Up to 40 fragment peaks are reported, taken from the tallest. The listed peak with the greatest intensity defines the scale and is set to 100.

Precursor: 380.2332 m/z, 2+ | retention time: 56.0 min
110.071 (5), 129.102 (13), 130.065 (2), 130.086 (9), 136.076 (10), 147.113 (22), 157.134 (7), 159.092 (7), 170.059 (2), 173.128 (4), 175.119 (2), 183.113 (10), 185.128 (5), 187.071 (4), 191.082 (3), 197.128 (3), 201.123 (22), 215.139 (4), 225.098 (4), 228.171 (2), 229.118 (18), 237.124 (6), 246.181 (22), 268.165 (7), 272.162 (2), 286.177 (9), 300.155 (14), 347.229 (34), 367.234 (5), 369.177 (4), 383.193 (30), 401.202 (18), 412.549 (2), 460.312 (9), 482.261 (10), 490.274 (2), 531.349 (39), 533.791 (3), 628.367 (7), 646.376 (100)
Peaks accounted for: 129.102 (y1-H2O), 130.086 (y1-NH3), 147.113 (y1), 157.134 (int AI-CO), 185.128 (int AI), 187.071 (int DA), 197.128 (int IT-H2O), 201.123 (a2), 215.139 (int IT), 228.171 (y2-H2O), 229.118 (b2), 246.181 (y2), 268.165 (int AIT-H2O), 272.162 (a3), 286.177 (int AIT), 300.155 (b3), 347.229 (y3), 401.202 (int DAIT), 460.312 (y4), 531.349 (y5), 628.367 (y6-H2O), 646.376 (y6)
Peptide matches:
- IDAITVK 0.99
Formula: C34H62N8O11
Error: -2.6 ppm
Cleavages seen: 6 of 6
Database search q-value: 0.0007
Organism: Saccharomyces cerevisiae
Neutral mass: 758.452 Da
Residues the ladder does not order: none

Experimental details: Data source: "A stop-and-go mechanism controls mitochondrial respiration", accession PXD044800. The specimen is from Saccharomyces cerevisiae. The sample: material: mitochondria. The digesting enzyme was trypsin. Mass spectrometer: Orbitrap Exploris 480.